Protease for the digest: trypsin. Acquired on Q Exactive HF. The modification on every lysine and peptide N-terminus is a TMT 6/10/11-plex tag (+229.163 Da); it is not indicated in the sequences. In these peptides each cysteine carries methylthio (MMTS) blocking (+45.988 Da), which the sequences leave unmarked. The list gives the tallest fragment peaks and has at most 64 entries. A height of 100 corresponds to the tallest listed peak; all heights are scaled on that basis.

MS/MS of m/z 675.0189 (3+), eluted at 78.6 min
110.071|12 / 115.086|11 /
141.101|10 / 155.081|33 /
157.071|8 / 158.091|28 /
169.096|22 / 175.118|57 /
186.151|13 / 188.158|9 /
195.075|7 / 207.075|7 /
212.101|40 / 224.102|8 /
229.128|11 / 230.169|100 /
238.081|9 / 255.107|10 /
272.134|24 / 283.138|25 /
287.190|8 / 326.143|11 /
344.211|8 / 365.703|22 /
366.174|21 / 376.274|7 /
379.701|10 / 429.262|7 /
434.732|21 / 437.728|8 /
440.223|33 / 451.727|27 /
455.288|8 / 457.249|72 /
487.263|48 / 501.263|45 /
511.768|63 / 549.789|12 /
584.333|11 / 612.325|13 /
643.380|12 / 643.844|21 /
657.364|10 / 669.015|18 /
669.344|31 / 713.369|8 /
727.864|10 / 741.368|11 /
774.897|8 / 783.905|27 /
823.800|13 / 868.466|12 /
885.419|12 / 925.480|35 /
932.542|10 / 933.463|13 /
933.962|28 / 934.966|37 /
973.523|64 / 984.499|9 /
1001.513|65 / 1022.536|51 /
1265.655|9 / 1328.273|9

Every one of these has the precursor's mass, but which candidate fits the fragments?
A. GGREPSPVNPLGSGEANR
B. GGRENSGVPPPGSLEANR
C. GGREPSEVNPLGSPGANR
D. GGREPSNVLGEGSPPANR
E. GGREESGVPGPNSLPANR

E, sequence GGREESGVPGPNSLPANR. Match counts for b and y ions: 3 for A, 3 for B, 5 for C, 6 for D and 18 for E.

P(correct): 0.99
Fragment annotation: 141.10 (int PA-28), 155.08 (int PG), 158.09 (y1-17), 169.10 (int PA), 175.12 (y1), 212.10 (int PN), 229.13 (y4^2), 230.17 (whole tag), 272.13 (y2-17), 283.14 (int PAN), 287.19 (b1), 344.21 (b2), 366.17 (int PGPN), 379.70 (b5^2), 434.73 (y8^2), 440.22 (y4-17), 451.73 (b7^2), 457.25 (y4), 501.26 (b8^2), 511.77 (y10^2), 549.79 (b9^2), 612.33 (b4-17), 657.36 (y6), 669.02 (precursor-18^3), 669.34 (precursor-17^3), 741.37 (b5-17), 774.90 (b14-18^2), 783.91 (b14^2), 868.47 (y8), 885.42 (b7-17), 925.48 (y9), 973.52 (a8), 984.50 (b8-17), 1001.51 (b8), 1022.54 (y10), 1265.66 (y13)